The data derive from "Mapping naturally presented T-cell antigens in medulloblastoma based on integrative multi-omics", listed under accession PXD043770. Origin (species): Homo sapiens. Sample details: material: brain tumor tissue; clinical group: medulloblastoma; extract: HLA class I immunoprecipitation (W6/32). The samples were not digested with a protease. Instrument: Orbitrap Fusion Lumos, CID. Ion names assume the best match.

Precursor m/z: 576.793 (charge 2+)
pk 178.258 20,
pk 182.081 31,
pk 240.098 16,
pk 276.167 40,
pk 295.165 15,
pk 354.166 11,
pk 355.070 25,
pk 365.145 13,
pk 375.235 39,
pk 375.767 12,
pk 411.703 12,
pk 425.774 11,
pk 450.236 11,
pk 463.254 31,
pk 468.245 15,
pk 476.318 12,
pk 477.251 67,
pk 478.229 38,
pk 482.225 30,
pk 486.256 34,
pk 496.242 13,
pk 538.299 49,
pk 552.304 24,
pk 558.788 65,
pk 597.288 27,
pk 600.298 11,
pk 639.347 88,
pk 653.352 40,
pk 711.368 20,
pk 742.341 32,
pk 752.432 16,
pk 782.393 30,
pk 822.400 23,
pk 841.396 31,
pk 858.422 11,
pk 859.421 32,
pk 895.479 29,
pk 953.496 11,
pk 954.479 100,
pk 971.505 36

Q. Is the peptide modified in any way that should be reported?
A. Negative.

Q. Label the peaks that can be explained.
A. 182.081 [y1], 240.098 [b2-18], 295.165 [y2], 354.166 [b3-17], 477.251 [b8-18^2+], 482.225 [b4-18], 486.256 [b8^2+], 552.304 [y4], 653.352 [y5], 711.368 [b6-18], 782.393 [y6], 841.396 [b7-17], 858.422 [b7], 895.479 [y7], 953.496 [b8-18], 954.479 [b8-17], 971.505 [b8]

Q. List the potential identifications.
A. QEIETKEIY
Conf.: confident